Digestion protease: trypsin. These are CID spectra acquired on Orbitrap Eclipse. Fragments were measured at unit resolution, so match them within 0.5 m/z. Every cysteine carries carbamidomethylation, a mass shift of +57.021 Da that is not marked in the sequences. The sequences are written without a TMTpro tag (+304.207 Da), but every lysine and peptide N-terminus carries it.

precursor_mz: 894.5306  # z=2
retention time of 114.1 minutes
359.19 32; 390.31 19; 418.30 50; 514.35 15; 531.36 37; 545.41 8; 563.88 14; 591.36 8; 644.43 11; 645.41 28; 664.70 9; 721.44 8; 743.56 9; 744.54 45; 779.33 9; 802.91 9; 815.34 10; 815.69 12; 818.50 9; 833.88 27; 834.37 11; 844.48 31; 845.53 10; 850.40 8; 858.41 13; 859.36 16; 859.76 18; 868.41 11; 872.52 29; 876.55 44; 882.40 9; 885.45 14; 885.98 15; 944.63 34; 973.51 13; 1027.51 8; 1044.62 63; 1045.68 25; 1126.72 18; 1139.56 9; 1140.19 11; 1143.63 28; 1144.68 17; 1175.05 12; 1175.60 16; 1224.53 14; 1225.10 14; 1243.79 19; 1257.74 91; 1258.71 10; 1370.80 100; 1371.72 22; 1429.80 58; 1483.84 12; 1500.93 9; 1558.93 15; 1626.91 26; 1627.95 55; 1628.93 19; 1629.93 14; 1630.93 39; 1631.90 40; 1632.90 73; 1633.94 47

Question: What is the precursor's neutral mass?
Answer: It comes to 1787.047 Da, via (m/z − 1.00728) × 2.

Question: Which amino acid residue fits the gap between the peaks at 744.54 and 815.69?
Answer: It works out to 71.15, which fits alanine (A) (residue mass 71.04).

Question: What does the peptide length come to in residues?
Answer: 14 residues in total.

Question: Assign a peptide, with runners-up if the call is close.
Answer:
1. LINVAETVVADALR (0.99)

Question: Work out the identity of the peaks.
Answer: 359.19 -> y3, 390.31 -> a1, 418.30 -> b1, 531.36 -> b2, 545.41 -> y5, 644.43 -> y6, 645.41 -> b3, 743.56 -> y7, 744.54 -> b4, 815.69 -> b5, 844.48 -> y8, 845.53 -> y8 iso1, 885.45 -> p-H2O(2+), 944.63 -> b6, 973.51 -> y9, 1044.62 -> y10, 1045.68 -> b7, 1126.72 -> b8-H2O, 1143.63 -> y11, 1243.79 -> b9, 1257.74 -> y12, 1258.71 -> y12 iso1, 1370.80 -> y13, 1371.72 -> y13 iso1, 1429.80 -> b11, 1483.84 -> b12-NH3, 1500.93 -> b12